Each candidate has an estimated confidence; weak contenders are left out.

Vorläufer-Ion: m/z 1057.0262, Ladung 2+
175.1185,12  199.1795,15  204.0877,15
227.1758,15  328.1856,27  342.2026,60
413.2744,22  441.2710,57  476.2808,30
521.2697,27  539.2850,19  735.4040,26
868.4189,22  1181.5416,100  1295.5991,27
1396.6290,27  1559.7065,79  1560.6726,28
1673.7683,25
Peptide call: IIDVIYTNPSEGYGDSLTR
Conf.: 99%
Could also be: none
Modifications: none
Chemical formula: C93H145N23O33
Calculated mass: 2112.0375 Da
Bonds covered: 10 of 18
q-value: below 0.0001
Source protein: ATP-binding cassette sub-family B member 10, mitochondrial (Abcb10, Q9JI39)
Location: 160-178
Species: Mus musculus
Peak labels: 175.12 y1+, 199.18 a2+, 227.18 b2+, 328.19 internal IDV, 342.20 b3+, 413.27 a4+, 441.27 b4+, 476.28 y4+, 868.42 y8+, 1181.54 y11+, 1295.60 y12+, 1396.63 y13+, 1559.71 y14+

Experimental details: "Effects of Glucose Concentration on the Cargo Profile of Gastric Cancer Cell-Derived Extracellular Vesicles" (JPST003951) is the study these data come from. The sample was taken from Mus musculus. Conditions of this sample: strain: GAN-KP gastric cancer cells; material: extracellular vesicles from conditioned medium. enzyme=trypsin. The mass spectrometer used for acquisition was Q Exactive.